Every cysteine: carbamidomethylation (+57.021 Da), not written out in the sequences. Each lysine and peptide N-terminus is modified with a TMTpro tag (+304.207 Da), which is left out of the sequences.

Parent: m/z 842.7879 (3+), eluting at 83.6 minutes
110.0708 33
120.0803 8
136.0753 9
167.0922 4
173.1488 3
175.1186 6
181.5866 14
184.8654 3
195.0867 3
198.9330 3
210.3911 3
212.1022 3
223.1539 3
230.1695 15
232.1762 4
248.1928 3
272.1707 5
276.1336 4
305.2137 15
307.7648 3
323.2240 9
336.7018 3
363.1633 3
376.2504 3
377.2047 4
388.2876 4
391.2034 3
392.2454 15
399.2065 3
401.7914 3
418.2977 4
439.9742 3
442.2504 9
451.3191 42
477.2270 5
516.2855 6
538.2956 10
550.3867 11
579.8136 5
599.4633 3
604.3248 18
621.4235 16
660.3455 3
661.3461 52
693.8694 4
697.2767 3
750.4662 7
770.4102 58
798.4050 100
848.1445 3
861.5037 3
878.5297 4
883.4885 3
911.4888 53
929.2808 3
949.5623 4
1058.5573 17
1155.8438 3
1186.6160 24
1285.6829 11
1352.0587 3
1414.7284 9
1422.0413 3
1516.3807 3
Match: SPDGHLFQVEYAQEAVK (0.99)
PTMs: only the fixed ones; Chemical formula: C102[13C]14H178N24[15N]4O34; Theoretical neutral mass: 2525.3411 Da; Mass error: +0.3 ppm; Intensity explained: 76%; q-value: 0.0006; Observed mass: 2525.342 Da; Cleavage: one end was not made by the enzyme
Ion assignments: H immonium = 110.0708, F immonium = 120.0803, Y immonium = 136.0753, internal GH-CO = 167.0922, internal GH = 195.0867, internal FQ = 276.1336, tag ion = 305.2137, internal YAQ = 363.1633, b1 = 392.2454, y1 = 451.3191, y2 = 550.3867, b3 = 604.3248, y3 = 621.4235, b4 = 661.3461, y4 = 750.4662, a5 = 770.4102, b5 = 798.4050, y5-NH3 = 861.5037, y5 = 878.5297, a6 = 883.4885, b6 = 911.4888, y6 = 949.5623, b7 = 1058.5573, b8 = 1186.6160, b9 = 1285.6829, b10 = 1414.7284

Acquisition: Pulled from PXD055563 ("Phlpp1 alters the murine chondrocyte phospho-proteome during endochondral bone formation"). Sampled organism(s): Mus musculus. Experimental condition: material: chondrocytes; extract: total protein (unenriched); fraction: 12. Enzyme used for proteolysis: trypsin. The instrument in this experiment was Orbitrap Fusion Lumos.